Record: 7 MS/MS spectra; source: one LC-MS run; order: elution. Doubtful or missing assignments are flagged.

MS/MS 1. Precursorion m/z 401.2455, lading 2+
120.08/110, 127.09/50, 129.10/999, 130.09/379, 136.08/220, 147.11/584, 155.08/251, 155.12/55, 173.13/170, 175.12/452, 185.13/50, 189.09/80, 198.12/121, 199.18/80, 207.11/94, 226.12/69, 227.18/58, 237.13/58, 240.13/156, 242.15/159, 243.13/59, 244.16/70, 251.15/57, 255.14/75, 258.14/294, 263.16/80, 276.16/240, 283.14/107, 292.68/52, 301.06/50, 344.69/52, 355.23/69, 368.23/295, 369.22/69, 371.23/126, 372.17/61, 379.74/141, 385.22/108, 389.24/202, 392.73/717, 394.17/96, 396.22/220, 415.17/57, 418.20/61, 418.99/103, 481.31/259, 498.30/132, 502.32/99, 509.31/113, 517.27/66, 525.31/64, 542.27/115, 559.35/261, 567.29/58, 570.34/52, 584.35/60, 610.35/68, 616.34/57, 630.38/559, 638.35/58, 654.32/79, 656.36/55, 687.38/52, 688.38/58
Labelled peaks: 147.11 (y1 +K); 276.16 (y2 +E); 389.24 (y3 +L); 502.32 (y4 +L); 559.35 (y5 +G); 630.38 (y6 +A); 129.10 (y1-H2O); 130.09 (y1-NH3); 258.14 (y2-H2O); 371.23 (y3-H2O); 226.12 (b2-NH3); 283.14 (b3-NH3); 396.22 (b4-NH3); 198.12 (b4-H2O²⁺); 509.31 (b5-NH3); 638.35 (b6-NH3); 392.73 (precursor-NH3²⁺); 199.18 (LL-CO internal); 227.18 (LL internal); 242.15 (AGL internal); 243.13 (LE internal); 355.23 (AGLL internal)
Top hit: (carb)-KAGLLEK, highly likely
Intensity explained: 56%
Backbone bonds with an ion: 6 of 6
Protein's organism: Mus musculus
Order not fixed by the main ion series: none

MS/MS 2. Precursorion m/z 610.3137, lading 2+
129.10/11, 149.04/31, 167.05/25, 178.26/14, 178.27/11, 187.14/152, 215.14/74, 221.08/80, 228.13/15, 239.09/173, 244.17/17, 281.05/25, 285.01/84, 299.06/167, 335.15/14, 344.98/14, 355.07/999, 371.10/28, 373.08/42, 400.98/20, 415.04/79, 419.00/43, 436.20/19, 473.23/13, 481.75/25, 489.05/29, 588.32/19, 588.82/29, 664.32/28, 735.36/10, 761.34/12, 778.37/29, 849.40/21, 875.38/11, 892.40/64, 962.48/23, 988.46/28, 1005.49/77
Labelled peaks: 335.15 (y2 +C(cam)R); 436.20 (y3 +T); 664.32 (y5 +GK(carb)); 778.37 (y6 +N); 892.40 (y7 +N); 1005.49 (y8 +L); 215.14 (b2 +TI); 761.34 (y6-NH3); 875.38 (y7-NH3); 988.46 (y8-NH3); 187.14 (a2)
Top hit: TILNNGK(carb)TC(cam)R, highly likely
Intensity explained: 20%
Backbone bonds with an ion: 6 of 9
Protein's organism: Mus musculus
Order not fixed by the main ion series: T1-I2, G6-K7, C9-R10

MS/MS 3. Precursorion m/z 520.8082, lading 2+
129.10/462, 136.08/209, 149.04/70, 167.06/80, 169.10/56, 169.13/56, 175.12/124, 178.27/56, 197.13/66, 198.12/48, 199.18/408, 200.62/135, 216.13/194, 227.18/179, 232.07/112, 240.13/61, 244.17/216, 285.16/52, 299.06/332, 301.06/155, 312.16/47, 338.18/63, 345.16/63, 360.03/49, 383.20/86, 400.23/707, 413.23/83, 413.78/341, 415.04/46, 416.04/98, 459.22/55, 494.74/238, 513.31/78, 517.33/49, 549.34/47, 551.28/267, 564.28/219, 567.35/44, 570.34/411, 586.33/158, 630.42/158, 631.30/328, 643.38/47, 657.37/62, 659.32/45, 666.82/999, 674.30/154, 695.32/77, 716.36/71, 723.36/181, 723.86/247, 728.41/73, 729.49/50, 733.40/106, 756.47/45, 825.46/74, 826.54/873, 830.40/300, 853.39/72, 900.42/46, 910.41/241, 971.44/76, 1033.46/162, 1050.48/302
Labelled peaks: 244.17 (y2 +PK); 643.38 (y5 +LK(carb)D); 756.47 (y6 +L); 285.16 (b3 +VGQ); 129.10 (a2)
Top hit: VGQLLK(carb)DPK, less likely

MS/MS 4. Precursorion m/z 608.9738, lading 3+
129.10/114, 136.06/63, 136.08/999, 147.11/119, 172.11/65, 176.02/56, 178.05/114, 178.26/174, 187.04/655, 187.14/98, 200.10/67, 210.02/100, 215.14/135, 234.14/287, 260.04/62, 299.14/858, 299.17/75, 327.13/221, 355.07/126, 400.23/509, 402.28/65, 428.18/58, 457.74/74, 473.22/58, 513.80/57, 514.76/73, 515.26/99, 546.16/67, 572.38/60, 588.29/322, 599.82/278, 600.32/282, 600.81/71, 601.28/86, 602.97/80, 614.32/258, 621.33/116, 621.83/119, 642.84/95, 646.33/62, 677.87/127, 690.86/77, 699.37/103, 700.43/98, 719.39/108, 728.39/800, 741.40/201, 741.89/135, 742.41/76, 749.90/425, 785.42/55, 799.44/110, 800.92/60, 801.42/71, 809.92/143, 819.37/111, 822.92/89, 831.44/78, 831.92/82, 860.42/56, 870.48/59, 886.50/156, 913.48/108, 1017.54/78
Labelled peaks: 147.11 (y1 +K); 234.14 (y2 +S); 614.32 (y5 +HKD); 785.42 (y6 +K(carb)); 913.48 (y7 +Q); 642.84 (y10²⁺ +EEI); 699.37 (y11²⁺ +L); 749.90 (y12²⁺ +T); 831.44 (y13²⁺ +Y); 327.13 (b2 +YY); 428.18 (b3 +T); 129.10 (y1-H2O); 690.86 (y11-NH3²⁺); 741.40 (y12-NH3²⁺); 822.92 (y13-NH3²⁺); 299.14 (a2); 602.97 (precursor-H2O³⁺); 473.22 (TLEE internal); 136.08 (immonium Y)
Top hit: YYTLEEIQK(carb)HKDSK, more likely than not

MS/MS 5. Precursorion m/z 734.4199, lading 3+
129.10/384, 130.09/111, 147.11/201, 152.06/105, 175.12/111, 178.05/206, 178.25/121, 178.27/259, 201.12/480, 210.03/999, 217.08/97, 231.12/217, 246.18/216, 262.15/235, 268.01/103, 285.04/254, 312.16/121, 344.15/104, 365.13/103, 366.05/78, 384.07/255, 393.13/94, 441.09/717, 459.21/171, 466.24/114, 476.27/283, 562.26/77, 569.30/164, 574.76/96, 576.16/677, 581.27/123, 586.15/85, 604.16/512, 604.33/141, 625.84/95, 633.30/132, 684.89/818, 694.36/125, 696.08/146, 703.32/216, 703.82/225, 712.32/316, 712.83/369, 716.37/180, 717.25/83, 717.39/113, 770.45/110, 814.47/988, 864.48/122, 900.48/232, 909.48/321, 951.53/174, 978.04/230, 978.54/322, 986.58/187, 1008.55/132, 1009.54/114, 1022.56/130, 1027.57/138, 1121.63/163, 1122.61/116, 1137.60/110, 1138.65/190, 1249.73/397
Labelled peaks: 147.11 (y1 +K); 246.18 (y2 +V); 604.33 (y5 +TQE); 814.47 (y7 +PL); 951.53 (y8 +H); 476.27 (y8²⁺); 986.58 (y17²⁺); 344.15 (b3 +DID); 909.48 (b8); 1022.56 (b9 +I); 1121.63 (b10 +V); 1249.73 (b11 +K); 978.04 (b17²⁺); 1027.57 (b18²⁺ +V); 129.10 (y1-H2O); 130.09 (y1-NH3); 684.89 (b12-H2O²⁺); 201.12 (a2); 569.30 (PLTQE internal); 978.54 (b17²⁺ isotope)
Top hit: DIDVVRPNIVKHPLTQEVK with an M+1 precursor, almost certain
Intensity explained: 40%
Backbone bonds with an ion: 10 of 18
Protein's organism: Mus musculus
Order not fixed by the main ion series: D1-I2, V4-N8, P13-L14, T15-E17

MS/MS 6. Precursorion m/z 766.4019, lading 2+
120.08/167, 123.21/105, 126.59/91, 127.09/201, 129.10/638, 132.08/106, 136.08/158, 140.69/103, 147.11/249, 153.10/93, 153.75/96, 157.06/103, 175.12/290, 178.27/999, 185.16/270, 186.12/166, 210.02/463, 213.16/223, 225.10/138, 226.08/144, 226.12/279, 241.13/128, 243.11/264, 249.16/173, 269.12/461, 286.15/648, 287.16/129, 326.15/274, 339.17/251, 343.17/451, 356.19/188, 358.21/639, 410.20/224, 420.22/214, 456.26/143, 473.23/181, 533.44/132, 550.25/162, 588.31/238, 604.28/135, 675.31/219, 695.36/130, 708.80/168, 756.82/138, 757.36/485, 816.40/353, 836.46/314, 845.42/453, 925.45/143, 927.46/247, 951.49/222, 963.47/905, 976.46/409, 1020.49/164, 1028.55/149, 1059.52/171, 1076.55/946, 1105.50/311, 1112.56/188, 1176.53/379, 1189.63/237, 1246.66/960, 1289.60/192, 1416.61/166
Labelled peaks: 147.11 (y1 +K); 588.31 (y5); 816.40 (y7 +NN); 963.47 (y8 +F); 1076.55 (y9 +I); 1189.63 (y10 +I); 1246.66 (y11 +G); 286.15 (b2 +NK(carb)); 343.17 (b3 +G); 456.26 (b4 +I); 129.10 (y1-H2O); 473.23 (y8-H2O²⁺); 1059.52 (y9-NH3); 269.12 (b2-NH3); 326.15 (b3-NH3); 927.46 (b8-NH3); 120.08 (immonium F)
Top hit: NK(carb)GIIFNNGPTWK, highly likely
Intensity explained: 40%
Backbone bonds with an ion: 7 of 12
Protein's organism: Mus musculus
Order not fixed by the main ion series: N1-K2, G9-W12

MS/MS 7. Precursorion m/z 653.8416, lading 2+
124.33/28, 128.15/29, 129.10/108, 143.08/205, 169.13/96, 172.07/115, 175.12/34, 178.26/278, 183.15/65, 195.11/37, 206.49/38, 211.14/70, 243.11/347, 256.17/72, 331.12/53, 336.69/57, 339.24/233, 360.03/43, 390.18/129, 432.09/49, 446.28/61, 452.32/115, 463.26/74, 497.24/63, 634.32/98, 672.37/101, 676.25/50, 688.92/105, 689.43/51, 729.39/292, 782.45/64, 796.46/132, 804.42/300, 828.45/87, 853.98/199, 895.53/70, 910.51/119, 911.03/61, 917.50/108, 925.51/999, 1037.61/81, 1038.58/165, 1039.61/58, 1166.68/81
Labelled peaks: 175.12 (y1 +R); 634.32 (y6); 804.42 (y8 +GL); 917.50 (y9 +L); 172.07 (b2 +(carb)-GA); 243.11 (b3 +A); 390.18 (b4 +F); 729.39 (y7-H2O)
Top hit: (carb)-GAAFLGLGTDSVR, highly likely
Intensity explained: 25%
Backbone bonds with an ion: 6 of 12
Protein's organism: Mus musculus
Order not fixed by the main ion series: G1-A2, G6-L7, G8-V12

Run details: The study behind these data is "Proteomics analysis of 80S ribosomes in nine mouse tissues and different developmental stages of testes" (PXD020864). Species sampled: Mus musculus. Digest: trypsin. Instrument used: Orbitrap Fusion Lumos. Fragmentation used: HCD.